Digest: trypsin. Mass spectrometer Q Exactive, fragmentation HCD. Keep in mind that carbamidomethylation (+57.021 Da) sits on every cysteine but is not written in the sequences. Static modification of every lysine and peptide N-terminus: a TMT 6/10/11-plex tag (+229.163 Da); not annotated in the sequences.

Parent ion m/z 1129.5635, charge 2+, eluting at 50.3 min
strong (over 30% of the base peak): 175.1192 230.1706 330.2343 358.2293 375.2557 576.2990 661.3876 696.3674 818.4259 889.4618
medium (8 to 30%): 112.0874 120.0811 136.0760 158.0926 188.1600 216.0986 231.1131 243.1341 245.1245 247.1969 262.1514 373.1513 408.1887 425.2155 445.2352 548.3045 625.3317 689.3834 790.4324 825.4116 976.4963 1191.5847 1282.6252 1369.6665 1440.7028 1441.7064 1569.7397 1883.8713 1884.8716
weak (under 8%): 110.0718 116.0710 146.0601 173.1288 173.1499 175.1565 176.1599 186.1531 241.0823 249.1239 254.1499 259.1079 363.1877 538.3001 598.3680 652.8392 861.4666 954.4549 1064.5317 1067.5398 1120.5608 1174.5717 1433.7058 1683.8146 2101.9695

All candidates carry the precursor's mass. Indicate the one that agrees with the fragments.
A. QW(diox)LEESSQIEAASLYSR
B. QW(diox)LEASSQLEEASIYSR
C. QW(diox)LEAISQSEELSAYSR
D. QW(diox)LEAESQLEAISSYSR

B, peptide QW(diox)LEASSQLEEASIYSR.

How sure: good, 90%
Peaks accounted for:
mz,ion
112.0874,immonium R-NH3
136.0760,immonium Y
158.0926,y1-NH3
175.1192,y1
216.0986,internal SQ
230.1706,cleaved tag
243.1341,internal LE
245.1245,y2-NH3
262.1514,y2
330.2343,a1
358.2293,b1
408.1887,y3-NH3
425.2155,y3
538.3001,y4
548.3045,a2
576.2990,b2
625.3317,y5
661.3876,a3
689.3834,b3
696.3674,y6
790.4324,a4
818.4259,b4
825.4116,y7
861.4666,a5
889.4618,b5
954.4549,y8
976.4963,b6
1067.5398,y9
1120.5608,p-H2O^2
1191.5847,b8
1282.6252,y11
1369.6665,y12
1433.7058,b10
1440.7028,y13
1441.7064,y13 13C
1569.7397,y14
1883.8713,y16-NH3
1884.8716,y16-NH3 13C